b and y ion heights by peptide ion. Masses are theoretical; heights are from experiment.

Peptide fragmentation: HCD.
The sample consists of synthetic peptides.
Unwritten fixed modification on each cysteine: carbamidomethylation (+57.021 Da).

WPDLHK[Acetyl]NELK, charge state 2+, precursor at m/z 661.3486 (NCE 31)
147.113 220 y1
260.197 260 y2
284.139 40 b2
389.239 30 y3
399.166 80 b3
405.727 50 y6++
462.269 140 y7++
503.282 100 y4
512.250 30 b4
519.783 130 y8++
531.754 80 b8++
568.309 999 y9++
649.309 50 b5
673.388 200 y5
810.447 230 y6
819.415 40 b6
923.531 150 y7
933.458 30 b7
1038.558 240 y8
1062.500 100 b8
1135.611 260 y9
1175.584 70 b9

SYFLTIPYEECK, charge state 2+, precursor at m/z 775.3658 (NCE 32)
147.113 20 y1
251.103 400 b2
307.143 160 y2
398.171 240 b3
413.176 20 y6++
436.186 90 y3
511.255 20 b4
565.229 100 y4
612.303 30 b5
728.292 50 y5
825.345 999 y6
938.429 160 y7
1039.476 170 y8
1152.561 70 y9
1299.629 30 y10

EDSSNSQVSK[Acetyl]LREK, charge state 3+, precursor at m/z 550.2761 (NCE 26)
147.113 20 y1
245.077 70 b2
358.227 10 y5++
401.743 200 y6++
432.257 20 y3
451.277 120 y7++
515.306 140 y8++
545.341 40 y4
558.822 959 y9++
615.844 999 y10++
659.360 729 y11++
702.876 829 y12++
715.446 20 y5
760.389 190 y13++
802.478 100 y6
901.547 50 y7

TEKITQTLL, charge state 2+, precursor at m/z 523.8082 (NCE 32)
132.102 649 y1
231.098 410 b2
245.186 430 y2
346.234 20 y3
351.195 140 b6++
359.193 150 b3
401.719 220 b7++
472.277 420 b4
473.284 50 y8++
474.292 20 y4
573.324 360 b5
701.383 420 b6
802.430 999 b7
816.519 180 y7
915.515 160 b8
945.562 20 y8

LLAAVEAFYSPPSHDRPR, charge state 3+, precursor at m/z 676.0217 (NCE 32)
175.119 20 y1
227.175 350 b2
272.172 60 y2
298.213 200 b3
369.250 80 b4
428.273 180 y3
432.725 20 y7++
468.318 20 b5
481.252 150 y8++
524.768 90 y9++
606.299 140 y10++
679.834 200 y11++
715.352 350 y12++
779.873 500 y13++
829.408 340 y14++
864.443 10 y7
864.926 340 y15++
900.445 999 y16++
956.987 110 y17++
961.496 50 y8
1048.528 20 y9
1211.592 10 y10

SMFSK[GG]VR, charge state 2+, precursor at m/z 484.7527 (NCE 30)
175.119 60 y1
219.080 190 b2
274.187 60 y2
366.148 20 b3
375.716 120 y5++
441.237 20 y6++
516.325 100 y3
603.357 490 y4
750.426 999 y5
881.466 10 y6